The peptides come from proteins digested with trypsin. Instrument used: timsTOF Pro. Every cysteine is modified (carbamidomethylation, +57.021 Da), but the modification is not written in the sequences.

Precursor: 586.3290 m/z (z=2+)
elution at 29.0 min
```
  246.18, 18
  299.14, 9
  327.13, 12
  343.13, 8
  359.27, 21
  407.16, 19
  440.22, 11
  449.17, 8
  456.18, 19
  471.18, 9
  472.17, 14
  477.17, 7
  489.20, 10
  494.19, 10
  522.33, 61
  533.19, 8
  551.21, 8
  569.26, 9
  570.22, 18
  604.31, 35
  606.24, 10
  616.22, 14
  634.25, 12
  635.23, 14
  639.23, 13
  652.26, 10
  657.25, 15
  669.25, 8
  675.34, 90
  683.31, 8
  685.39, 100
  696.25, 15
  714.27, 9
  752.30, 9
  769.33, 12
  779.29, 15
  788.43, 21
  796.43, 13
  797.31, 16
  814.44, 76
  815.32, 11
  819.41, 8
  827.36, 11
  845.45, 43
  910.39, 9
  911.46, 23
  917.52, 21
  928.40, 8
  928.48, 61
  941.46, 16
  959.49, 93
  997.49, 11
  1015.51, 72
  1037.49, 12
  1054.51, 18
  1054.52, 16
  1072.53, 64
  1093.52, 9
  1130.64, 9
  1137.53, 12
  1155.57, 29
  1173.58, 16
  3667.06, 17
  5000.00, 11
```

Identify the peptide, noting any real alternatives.
LVNGLASENVR
Confidence: secure

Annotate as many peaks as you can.
959.49 (y9) | 675.34 (y6) | 845.45 (y8) | 604.31 (y5) | 788.43 (y7)

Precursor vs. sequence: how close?
The deviation from the calculated m/z of 586.3251 is +6.6 ppm.

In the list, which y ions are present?
y5, y6, y7, y8 and y9.